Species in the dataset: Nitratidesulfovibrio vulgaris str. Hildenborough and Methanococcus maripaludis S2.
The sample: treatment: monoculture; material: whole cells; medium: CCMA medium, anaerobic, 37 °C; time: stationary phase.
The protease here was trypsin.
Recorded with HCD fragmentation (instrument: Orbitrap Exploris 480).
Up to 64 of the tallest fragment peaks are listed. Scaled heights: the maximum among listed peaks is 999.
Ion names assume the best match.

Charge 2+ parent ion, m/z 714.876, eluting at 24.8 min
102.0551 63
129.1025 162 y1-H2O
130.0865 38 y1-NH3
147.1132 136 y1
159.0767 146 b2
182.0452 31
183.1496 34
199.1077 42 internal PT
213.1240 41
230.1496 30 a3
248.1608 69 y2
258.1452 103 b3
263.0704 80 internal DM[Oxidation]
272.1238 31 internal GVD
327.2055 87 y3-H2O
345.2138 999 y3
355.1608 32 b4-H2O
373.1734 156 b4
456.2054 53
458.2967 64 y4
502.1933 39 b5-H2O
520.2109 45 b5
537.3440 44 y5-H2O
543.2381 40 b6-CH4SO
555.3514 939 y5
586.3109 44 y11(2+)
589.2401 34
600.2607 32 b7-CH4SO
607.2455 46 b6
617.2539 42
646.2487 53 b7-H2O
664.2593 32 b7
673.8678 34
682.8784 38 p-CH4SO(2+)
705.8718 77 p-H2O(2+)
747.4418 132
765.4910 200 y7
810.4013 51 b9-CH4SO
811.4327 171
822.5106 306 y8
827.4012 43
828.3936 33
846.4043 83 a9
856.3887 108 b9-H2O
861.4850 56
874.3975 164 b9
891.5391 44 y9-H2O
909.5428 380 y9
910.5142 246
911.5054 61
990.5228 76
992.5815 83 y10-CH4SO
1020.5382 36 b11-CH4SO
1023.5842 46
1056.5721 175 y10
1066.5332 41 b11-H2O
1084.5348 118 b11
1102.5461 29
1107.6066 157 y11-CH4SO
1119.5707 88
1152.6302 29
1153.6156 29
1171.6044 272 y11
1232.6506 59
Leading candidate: TGVDM[Oxidation]SGPIPLPTK, 99%
Modified residues: oxidation on M5; Monoisotopic mass: 1427.7330 Da; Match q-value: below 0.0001; Protein: Small ribosomal subunit protein uS10 (rps10, Q6LXI0); Location: 30-43; Protein's organism: Methanococcus maripaludis; Residues the ladder does not order: T1-G2, P8-I9